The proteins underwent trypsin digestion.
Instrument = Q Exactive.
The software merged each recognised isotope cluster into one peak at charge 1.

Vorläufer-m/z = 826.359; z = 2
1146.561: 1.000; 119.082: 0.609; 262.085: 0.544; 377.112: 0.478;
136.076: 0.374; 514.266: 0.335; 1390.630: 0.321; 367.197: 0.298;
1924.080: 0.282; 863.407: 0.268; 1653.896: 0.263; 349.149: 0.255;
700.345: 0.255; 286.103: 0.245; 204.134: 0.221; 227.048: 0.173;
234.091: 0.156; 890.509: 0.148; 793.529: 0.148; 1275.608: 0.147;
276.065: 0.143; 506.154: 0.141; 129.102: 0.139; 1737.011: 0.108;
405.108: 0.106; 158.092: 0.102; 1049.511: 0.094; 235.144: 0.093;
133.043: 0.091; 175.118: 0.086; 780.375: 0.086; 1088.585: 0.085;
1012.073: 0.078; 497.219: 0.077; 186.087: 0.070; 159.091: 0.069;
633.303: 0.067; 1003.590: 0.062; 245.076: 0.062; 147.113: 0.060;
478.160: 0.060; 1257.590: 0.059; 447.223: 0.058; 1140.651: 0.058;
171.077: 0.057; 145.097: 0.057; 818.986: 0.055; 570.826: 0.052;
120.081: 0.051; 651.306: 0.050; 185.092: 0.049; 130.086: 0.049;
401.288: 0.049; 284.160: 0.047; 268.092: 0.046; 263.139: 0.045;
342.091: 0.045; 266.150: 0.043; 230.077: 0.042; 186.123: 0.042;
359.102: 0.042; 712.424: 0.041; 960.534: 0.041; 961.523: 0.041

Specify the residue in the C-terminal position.
K (lysine).

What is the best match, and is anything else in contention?
TC(cam)DEPSVYWFYGK - 99%

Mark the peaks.
y9 at 1146.56 | b2 at 262.09 | b3 at 377.11 | immonium Y at 136.08 | y4 at 514.27 | y11 at 1390.63 | y3 at 367.20 | y6 at 863.41 | y5 at 700.35 | y2 at 204.13 | a2 at 234.09 | y10 at 1275.61 | internal C(cam)D at 276.07 | b4 at 506.15 | y1-H2O at 129.10 | internal C(cam)DE at 405.11 | y8 at 1049.51 | internal VY-CO at 235.14 | immonium C(cam) at 133.04 | internal PSVYWF at 780.38 | internal YWF at 497.22 | immonium W at 159.09 | internal PSVYW at 633.30 | internal DE at 245.08 | y1 at 147.11 | a4 at 478.16 | y10-H2O at 1257.59 | internal PSVY at 447.22 | immonium F at 120.08 | internal PS at 185.09 | y1-NH3 at 130.09 | internal PSV at 284.16 | internal VY at 263.14 | internal PSV-H2O at 266.15 | y2-H2O at 186.12 | b3-H2O at 359.10

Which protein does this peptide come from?
Phospholipase A2-like central domain-containing protein (NEMVEDRAFT_v1g111416, A7SAU9), residues 80 to 92.